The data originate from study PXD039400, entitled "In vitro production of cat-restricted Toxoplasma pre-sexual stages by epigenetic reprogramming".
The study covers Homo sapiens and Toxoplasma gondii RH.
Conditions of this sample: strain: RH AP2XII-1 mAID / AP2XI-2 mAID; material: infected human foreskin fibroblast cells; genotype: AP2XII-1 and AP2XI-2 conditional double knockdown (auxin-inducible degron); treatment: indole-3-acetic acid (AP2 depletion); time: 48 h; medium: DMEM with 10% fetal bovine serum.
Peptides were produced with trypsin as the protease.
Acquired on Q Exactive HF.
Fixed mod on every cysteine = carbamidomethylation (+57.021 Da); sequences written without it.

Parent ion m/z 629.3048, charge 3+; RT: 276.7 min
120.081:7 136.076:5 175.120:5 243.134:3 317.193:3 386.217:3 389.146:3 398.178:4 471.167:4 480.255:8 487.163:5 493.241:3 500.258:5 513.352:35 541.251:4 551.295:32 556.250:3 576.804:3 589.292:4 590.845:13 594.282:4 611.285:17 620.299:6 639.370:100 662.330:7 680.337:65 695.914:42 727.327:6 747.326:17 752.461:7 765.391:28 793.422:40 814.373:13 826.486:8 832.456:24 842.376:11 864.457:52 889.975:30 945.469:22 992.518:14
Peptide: IFCYYFQALEAYAAR
Certainty: almost certain
Calculated monoisotopic mass: 1884.8869 Da; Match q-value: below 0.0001; Order not shown by the fragments: I1-F6
Interpreted peaks: 175.120 = y1, 317.193 = y3, 480.255 = y4, 551.295 = y5, 680.337 = y6, 793.422 = y7, 864.457 = y8, 992.518 = y9, 662.330 = y6-H2O, 471.167 = int. FCY, 487.163 = int. CYY, 120.081 = imm F, 136.076 = imm Y